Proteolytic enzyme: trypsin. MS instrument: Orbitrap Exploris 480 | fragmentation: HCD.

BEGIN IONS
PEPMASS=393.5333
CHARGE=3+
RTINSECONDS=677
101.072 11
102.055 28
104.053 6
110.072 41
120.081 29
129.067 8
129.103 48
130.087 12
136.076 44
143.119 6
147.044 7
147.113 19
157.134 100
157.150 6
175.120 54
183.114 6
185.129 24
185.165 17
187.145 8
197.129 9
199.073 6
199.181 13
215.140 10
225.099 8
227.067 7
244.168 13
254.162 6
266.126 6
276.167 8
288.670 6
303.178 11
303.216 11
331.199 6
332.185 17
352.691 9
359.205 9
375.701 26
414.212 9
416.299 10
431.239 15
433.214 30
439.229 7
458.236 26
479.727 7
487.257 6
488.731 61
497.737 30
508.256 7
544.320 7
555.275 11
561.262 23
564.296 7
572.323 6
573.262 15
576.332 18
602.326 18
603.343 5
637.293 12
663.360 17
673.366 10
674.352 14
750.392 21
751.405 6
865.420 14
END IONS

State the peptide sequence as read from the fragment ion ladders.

For precursor m/z 393.5333 and charge 3+: neutral mass 1177.578 Da.

The y series is read from the C-terminus and starts from water plus a proton (19.018):
y1 175.120: +156.102 = R
y2 303.216: +128.096 = K
y3 416.299: +113.083 = L/I
y4 576.332: +160.033 = C(+57.02)
y5 663.360: +87.028 = S
y6 750.392: +87.032 = S
y7 865.420: +115.028 = D
Intact peptide (MH+) less the final y ion: 313.17 = an unread stretch

These steps get as far as [313.17 Da]DSSC(+57.02)LKR, leaving the gaps open. Leu and Ile weigh the same, so both are written L.

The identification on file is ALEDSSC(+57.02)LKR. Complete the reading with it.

The gap of 313.17 is ALE, calculated 313.164.
Its calculated mass is 1177.576 Da, and the precursor gives 1177.578.

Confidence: 0.99
Interpreted peaks:
- a2, 157.134
- y8-H2O²⁺, 488.731
- y1, 175.120
- y8²⁺, 497.737
- y7²⁺, 433.214
- imm. E, 102.055
- y6²⁺, 375.701
- b2, 185.129
- y6, 750.392
- y4, 576.332
- y5, 663.360
- y5²⁺, 332.185
- y7, 865.420
- y2, 303.216
- y3, 416.299
- y4²⁺, 288.670